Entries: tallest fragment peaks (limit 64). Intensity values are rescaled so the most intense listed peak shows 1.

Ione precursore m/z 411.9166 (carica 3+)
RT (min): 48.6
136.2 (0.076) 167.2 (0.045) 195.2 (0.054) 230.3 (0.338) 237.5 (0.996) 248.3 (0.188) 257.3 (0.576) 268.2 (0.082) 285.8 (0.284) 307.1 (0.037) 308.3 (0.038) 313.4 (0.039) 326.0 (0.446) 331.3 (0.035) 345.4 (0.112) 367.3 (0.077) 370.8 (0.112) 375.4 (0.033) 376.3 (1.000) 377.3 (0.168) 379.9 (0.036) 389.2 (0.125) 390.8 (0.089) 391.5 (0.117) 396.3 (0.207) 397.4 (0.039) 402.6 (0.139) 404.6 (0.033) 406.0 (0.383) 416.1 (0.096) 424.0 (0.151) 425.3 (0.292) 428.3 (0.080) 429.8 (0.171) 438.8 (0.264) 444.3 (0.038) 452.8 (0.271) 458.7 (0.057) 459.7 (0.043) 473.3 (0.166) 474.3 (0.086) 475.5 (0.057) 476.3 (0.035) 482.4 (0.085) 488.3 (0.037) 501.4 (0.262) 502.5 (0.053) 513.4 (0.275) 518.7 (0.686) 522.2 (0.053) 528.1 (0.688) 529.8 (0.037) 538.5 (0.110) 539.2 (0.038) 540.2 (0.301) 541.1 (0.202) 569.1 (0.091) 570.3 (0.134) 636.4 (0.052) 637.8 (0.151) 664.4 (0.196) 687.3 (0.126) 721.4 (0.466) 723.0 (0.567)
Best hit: [+229.1629]-TIGYGHK[+229.1629], firm, 98%
Modified residues: a TMT 6/10/11-plex tag on the N-terminus and a TMT 6/10/11-plex tag on K7
Molecular formula: C51[13C]8H94N12[15N]2O14
Monoisotopic mass: 1232.7283 Da
Precursor error: -0.3 ppm
Intensity explained: 38%
Backbone bonds with an ion: 6 of 6
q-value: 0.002
Order not shown by the fragments: none
Annotation: 376.3 (y1) | 513.4 (y2) | 257.3 (y2(2+)) | 570.3 (y3) | 285.8 (y3(2+)) | 367.3 (y4(2+)) | 452.8 (y6(2+)) | 331.3 (b1) | 444.3 (b2) | 501.4 (b3) | 664.4 (b4) | 721.4 (b5) | 429.8 (b6(2+)) | 473.3 (a3) | 406.0 (parent-H2O(3+)) | 136.2 (imm. Y) | 377.3 (y1+i) | 502.5 (b3+i)

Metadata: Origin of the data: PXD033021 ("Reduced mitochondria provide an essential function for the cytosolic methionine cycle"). organism=Paratrimastix pyriformis. Peptides were produced with trypsin as the protease. Instrument: Orbitrap Fusion, CID. The fragment scans are low resolution (about ±0.5 m/z).